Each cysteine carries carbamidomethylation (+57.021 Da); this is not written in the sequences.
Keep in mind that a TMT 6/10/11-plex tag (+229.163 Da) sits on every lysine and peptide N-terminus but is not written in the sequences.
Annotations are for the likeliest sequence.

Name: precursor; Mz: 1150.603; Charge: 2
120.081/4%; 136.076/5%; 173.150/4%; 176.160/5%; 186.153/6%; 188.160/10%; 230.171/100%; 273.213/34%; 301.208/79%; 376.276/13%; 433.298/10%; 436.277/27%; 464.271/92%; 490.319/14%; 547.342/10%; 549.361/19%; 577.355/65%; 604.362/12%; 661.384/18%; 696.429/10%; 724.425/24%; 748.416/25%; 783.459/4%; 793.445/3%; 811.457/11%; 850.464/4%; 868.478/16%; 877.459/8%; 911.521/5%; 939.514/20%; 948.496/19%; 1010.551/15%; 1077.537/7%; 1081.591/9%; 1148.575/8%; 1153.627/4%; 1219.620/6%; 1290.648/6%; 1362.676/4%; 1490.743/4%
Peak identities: y1 376.276, y2 433.298, y3 490.319, y4 547.342, y5 604.362, y6 661.384, y7 748.416, y8 877.459, y9 948.496, y10 1077.537, y11 1148.575, y12 1219.620, y13 1290.648, b1 301.208, b2 464.271, b3 577.355, b4 724.425, b5 811.457, b6 868.478, b7 939.514, b8 1010.551, b9 1081.591, b5-H2O 793.445, b6-H2O 850.464, a1 273.213, a2 436.277, a3 549.361, a4 696.429, a5 783.459, a7 911.521, Imm-F 120.081, Imm-Y 136.076, whole tag 230.171
Likeliest peptide: AYLFSGAAAAAEAESGGGGGK
Reliability: almost certain
Could also be: none
PTMs: only the fixed ones; Elemental formula: C95[13C]8H160N24[15N]2O33; Theoretical neutral mass: 2299.1850 Da; Explained intensity: 95%; Neutral mass: 2299.191 Da

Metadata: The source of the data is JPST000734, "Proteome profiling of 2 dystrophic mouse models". Sample: Mus musculus. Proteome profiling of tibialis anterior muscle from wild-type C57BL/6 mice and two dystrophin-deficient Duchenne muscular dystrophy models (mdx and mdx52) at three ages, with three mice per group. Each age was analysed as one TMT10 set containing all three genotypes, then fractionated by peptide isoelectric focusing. Sample details: strain: C57BL/6 background; material: tibialis anterior muscle; health: mixed: healthy and Duchenne muscular dystrophy models; time: 80 weeks of age; multiplexed genotypes: wild type, mdx, mdx52 (3 mice each); fraction: IEF fraction 57. The protein sample was treated with trypsin for digestion. Which instrument and fragmentation? Q Exactive and HCD.